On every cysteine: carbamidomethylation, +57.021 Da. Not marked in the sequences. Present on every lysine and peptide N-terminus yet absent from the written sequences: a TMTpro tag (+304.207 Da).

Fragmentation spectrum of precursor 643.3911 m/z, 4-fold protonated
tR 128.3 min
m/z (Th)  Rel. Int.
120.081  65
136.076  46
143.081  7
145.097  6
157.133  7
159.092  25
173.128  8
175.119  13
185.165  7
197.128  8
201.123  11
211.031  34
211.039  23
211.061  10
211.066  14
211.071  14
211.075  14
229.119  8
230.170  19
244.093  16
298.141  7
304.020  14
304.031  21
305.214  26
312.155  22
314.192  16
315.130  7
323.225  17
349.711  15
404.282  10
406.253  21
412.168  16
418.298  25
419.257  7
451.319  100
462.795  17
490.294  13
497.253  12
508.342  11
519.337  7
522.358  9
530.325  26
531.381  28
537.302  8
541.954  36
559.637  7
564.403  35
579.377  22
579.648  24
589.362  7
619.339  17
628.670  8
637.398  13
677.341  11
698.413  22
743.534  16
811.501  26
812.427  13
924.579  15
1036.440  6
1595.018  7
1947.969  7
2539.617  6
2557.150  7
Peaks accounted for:
305.21 whole tag
315.13 int(AQD)
451.32 y1
530.33 b2
564.40 y2
698.41 b4
811.50 b5
924.58 b6
What it could be:
1) PQPAILLLTAAQDAAEVLK (confidence 90%)
Mods: only the fixed ones
Elemental formula: C105[13C]14H202N24[15N]4O33
Theoretical neutral mass: 2569.5340 Da
Precursor error: +0.5 ppm
Share of listed intensity explained: 23%
Protein: Torsin-1A-interacting protein 1 (Tor1aip1, Q5PQX1)
Residues: 405-423
Species: Rattus norvegicus
Observed mass: 2569.535 Da

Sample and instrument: Material from Rattus norvegicus was analysed. Sample conditions: strain: Wistar (RjHan:WI), male; material: liver; fraction: 2. Protein digestion was performed with trypsin. The measurements used Q Exactive HF as the mass spectrometer and HCD for fragmentation.